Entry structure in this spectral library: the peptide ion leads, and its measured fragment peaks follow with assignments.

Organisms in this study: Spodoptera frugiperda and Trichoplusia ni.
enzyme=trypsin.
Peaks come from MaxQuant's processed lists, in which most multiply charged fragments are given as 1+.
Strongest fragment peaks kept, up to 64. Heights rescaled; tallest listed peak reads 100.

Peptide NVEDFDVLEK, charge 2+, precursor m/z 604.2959
110.072 7
120.081 15 F immonium
127.087 13
129.102 14 y1-H2O
130.086 8 y1-NH3
136.076 7
141.102 20
147.113 15 y1
157.133 3
158.092 5
169.097 20
173.129 3
175.119 13
183.056 4
183.113 4
185.129 3
185.165 3 internal-VL-CO
186.124 100 a2
187.108 9 internal-DV-CO
195.076 4
197.092 4 b2-NH3
201.123 36 internal-VE-CO
213.160 3 internal-VL
214.119 16 b2
215.102 4 internal-DV
215.139 3 internal-LE-CO
229.118 10 internal-VE
240.134 3
243.133 4 internal-LE
245.076 3 internal-ED
258.145 10 y2-H2O
259.073 6
263.103 6 internal-DF
276.155 10 y2
357.176 5
362.172 4 internal-FDV
374.135 4
375.235 11
378.129 10 internal-DFD
389.239 17 y3
477.198 5 internal-DFDV
488.312 13 y4
489.161 12
507.172 8 internal-EDFD
578.246 3
588.230 3 b5-NH3
602.362 7
606.240 7
629.308 3
701.429 6
702.433 9
750.403 7 y6
784.468 4
785.469 11
806.396 7
849.472 4
865.428 8 y7
895.519 6
896.504 4
913.528 5
959.518 7
976.465 4 y8-H2O
994.471 13 y8
1103.525 4
Confidence: 99%